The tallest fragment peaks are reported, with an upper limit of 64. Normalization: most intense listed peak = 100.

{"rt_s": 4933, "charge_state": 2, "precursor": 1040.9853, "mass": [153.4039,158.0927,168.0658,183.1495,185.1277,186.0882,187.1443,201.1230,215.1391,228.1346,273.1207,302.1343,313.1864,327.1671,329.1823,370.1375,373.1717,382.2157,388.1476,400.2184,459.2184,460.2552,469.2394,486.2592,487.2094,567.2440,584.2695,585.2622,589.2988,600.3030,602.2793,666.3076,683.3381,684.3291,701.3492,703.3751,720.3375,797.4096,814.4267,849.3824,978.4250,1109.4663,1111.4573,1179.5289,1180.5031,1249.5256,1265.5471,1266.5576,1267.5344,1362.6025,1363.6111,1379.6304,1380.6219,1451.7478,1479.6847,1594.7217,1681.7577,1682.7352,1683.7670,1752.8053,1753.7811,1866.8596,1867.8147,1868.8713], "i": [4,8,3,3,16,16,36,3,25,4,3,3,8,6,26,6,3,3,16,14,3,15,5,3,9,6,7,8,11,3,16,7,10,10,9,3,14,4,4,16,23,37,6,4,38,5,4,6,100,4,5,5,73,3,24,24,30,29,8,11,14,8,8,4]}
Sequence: TLNASDVLSAMEEMEFQR[Label:13C(6)15N(4)] (high, 99%)
Monoisotopic mass: 2079.9481 Da
Mass error: +3.8 ppm
Backbone bonds with an ion: 16 of 17
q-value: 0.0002
Species: Homo sapiens
Observed mass: 2079.956 Da
Peak identities:
1267.53: y10
1380.62: y11
1180.50: y9
1109.47: y8
187.14: a2
1681.76: y14
329.18: b3
215.14: b2
1594.72: y13
1479.68: y12
978.43: y7
388.15: NASD internal
186.09: NA internal
185.13: y1
849.38: y6
602.28: b6
460.26: y3
400.22: b4
720.34: y5
589.30: y4
683.34: b7-H2O
701.35: b7
158.09: NA-CO internal
313.19: y2
584.27: b6-H2O
469.24: b5-H2O
1249.53: y10-H2O
1363.61: y11-H2O M+1
228.13: LN internal
1362.60: y11-H2O
797.41: b8-NH3
814.43: b8
302.13: SDV internal
373.17: ASDV internal
273.12: NAS internal
201.12: LS internal

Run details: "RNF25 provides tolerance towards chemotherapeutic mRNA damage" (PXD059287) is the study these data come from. The sample comes from Homo sapiens. Experimental condition: strain: HAP1; material: cells; dose: 5 µM; time: 4 hours; extract: diGly (ubiquitin remnant) peptide enrichment. Proteins were digested with trypsin. Measured on Q Exactive Plus (HCD).